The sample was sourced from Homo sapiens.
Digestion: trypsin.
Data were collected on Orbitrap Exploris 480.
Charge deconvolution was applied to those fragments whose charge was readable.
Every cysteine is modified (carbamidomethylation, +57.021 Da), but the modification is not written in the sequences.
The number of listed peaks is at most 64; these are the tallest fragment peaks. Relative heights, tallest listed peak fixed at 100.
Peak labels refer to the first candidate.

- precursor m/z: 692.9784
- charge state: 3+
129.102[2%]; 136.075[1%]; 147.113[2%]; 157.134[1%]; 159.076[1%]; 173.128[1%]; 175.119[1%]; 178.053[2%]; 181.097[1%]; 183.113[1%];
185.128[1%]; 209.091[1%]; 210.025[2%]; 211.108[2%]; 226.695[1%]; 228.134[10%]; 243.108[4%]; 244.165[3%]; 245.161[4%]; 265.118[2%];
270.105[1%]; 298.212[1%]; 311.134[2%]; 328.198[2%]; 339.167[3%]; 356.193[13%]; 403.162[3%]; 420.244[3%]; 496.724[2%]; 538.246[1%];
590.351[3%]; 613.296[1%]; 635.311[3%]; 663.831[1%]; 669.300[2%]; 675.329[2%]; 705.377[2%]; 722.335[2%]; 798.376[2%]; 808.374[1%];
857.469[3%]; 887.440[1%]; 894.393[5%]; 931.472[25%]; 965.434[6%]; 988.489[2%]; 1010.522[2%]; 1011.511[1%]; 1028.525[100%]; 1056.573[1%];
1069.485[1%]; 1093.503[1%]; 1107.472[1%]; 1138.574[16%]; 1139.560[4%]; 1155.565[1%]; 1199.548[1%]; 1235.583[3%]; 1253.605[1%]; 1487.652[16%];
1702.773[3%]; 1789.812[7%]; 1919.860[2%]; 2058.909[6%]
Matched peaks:
- y1, 175.12
- y7, 635.31
- y8, 798.38
- y14, 1487.65
- y15²⁺, 808.37
- y16, 1702.77
- y17, 1789.81
- y19³⁺, 669.30
- b2, 159.08
- b10, 1107.47
- b3-H2O, 270.11
- immonium Y, 136.08
Shortlist:
1) ASESSKPWPDATYGTGSASR and a sodium ion in place of a proton (+21.982 Da), position not fixed by the fragments, 40%